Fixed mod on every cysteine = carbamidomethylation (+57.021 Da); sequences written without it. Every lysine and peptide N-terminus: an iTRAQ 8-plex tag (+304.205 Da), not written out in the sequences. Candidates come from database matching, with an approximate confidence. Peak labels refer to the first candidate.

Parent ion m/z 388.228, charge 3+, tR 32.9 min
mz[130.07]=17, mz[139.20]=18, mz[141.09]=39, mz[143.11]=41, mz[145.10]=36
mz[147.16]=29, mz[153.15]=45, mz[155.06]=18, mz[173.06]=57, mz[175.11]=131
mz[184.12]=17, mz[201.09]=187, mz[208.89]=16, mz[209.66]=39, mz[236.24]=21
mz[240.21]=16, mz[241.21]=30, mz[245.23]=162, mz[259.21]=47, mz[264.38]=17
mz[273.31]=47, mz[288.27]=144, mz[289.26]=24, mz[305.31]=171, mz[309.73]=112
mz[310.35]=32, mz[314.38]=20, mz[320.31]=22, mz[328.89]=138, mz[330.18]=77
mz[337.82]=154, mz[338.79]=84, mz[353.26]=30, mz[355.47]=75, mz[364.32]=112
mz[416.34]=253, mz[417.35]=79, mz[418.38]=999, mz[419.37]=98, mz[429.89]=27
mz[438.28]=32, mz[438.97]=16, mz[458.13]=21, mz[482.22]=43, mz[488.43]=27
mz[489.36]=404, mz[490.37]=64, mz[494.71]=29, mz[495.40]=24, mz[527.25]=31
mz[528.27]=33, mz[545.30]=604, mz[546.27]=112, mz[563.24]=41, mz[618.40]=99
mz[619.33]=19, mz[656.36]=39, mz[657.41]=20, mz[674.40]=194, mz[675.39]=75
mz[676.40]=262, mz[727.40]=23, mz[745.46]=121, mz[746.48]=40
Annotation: 175.11 y1; 288.27 y2; 416.34 y3; 545.30 y4; 273.31 y4^2; 674.40 y5; 337.82 y5^2; 745.46 y6; 418.38 b1; 489.36 b2; 245.23 b2^2; 618.40 b3; 309.73 b3^2; 438.28 b5^2; 656.36 y5-18; 328.89 y5-18^2; 727.40 y6-18; 364.32 y6-18^2; 417.35 y3+i; 419.37 b1+i; 490.37 b2+i; 546.27 y4+i; 619.33 b3+i; 675.39 y5+i; 746.48 y6+i
Possible sequences:
1) LAEEQLR | confident, 99%
PTMs: only the fixed ones
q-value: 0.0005
Precursor neutral mass: 1161.662 Da

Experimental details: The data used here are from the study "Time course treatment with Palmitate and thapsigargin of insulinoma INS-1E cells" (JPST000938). Species sampled: Rattus rattus. Experimental condition: material: INS-1E insulinoma cells; strain: INS-1E. The digesting enzyme was trypsin. Fragmentation by CID; spectra measured on LTQ Orbitrap Velos. Expect fragment mass errors of up to 0.5 m/z.